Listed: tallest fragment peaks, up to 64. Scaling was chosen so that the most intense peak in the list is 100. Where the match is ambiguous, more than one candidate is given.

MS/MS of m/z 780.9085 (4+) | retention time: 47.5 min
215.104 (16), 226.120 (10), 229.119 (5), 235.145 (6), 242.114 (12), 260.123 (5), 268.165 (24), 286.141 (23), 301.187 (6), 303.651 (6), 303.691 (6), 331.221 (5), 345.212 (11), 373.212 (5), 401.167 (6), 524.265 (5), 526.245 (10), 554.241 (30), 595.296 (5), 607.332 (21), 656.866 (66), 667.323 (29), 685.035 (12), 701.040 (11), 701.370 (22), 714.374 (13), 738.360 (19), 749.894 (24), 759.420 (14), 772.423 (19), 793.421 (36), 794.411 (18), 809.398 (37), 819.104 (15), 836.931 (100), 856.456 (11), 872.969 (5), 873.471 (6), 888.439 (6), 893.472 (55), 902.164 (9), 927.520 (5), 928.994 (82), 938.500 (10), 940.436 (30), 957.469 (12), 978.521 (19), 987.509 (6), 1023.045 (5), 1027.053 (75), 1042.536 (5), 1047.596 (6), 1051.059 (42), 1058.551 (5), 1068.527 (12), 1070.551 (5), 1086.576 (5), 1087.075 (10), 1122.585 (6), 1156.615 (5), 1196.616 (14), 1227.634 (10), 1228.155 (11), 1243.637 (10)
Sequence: DVAMHIAAMKPVALSSADVPAELIETERR
Estimated confidence: almost certain, 99%
Modified residues: none
Calculated monoisotopic mass: 3119.6107 Da
Precursor mass error: -1.9 ppm
Share of listed intensity explained: 70%
Bonds covered: 19 of 28
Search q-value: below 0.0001
Residues whose order the peaks leave open: D1-V2, P20-E27
Peak assignments:
b2 215.10
int(PVA) 268.17
b3 286.14
y2 331.22
a5 526.25
b5 554.24
y10²⁺ 607.33
y11²⁺ 656.87
b6 667.32
y19³⁺ 685.04
y12²⁺ 714.37
b7 738.36
y13²⁺ 749.89
y14²⁺ 793.42
b8 809.40
y15²⁺ 836.93
y24³⁺ 856.46
y16²⁺ 893.47
y25³⁺ 902.16
y17²⁺ 928.99
b9 940.44
y18²⁺ 978.52
y19²⁺ 1027.05
b10 1068.53
y21²⁺ 1156.62
y10-NH3 1196.62
y23²⁺ 1227.63

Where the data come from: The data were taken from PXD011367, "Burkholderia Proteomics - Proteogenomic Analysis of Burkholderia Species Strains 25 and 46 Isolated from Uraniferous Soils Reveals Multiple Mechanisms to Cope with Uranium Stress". Origin (species): Burkholderia sp. H5.7(2011). Conditions of this sample: strain: SRS-46; genome: SAMN08567954; material: cells; treatment: untreated (no uranium); dose: 0 µM uranium; time: 1 day; medium: 4 M medium with 0.04% yeast extract. Digested with trypsin. Acquisition was done on Q Exactive.